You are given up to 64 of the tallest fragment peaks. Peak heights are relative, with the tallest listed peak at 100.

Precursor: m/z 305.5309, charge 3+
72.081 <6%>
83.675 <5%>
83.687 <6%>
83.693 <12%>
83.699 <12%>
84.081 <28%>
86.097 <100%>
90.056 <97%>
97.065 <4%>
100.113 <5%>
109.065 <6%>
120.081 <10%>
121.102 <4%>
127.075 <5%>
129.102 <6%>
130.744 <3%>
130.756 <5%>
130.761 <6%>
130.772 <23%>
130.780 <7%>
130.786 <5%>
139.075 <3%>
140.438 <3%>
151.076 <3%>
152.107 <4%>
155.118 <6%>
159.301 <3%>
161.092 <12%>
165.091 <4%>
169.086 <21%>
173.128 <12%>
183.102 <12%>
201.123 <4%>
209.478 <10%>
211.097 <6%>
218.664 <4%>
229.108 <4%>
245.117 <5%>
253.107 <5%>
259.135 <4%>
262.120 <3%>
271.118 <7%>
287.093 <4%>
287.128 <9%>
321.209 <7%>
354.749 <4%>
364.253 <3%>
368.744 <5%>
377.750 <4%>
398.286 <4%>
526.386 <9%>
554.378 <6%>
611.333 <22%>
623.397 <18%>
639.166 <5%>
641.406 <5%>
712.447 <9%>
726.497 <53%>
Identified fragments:
72.081: immonium V
84.081: immonium K-NH3
86.097: immonium L/I
90.056: y1
161.092: y2
173.128: internal SL-CO
201.123: internal SL
321.209: b6++
368.744: b7-H2O++
377.750: b7++
398.286: b3
526.386: a5
554.378: b5
623.397: b6-H2O
641.406: b6
Call: KLRGVSLAA [near certain]
Elemental formula: C40H75N13O11; Calculated mass: 913.5709 Da; Precursor mass error: -0.0 ppm; Cleavages seen: 5 of 8; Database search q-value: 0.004; Protein: Collagen alpha-5(IV) chain (COL4A5, P29400); Protein positions: 2-10; Organism: Homo sapiens; Precursor neutral mass: 913.571 Da

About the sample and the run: Derived from Homo sapiens. Recorded for this sample: material: leukemic blasts; clinical group: acute myeloid leukemia; extract: MHC class I peptides. Prep note: protease digestion skipped. Source instrument: Q Exactive HF.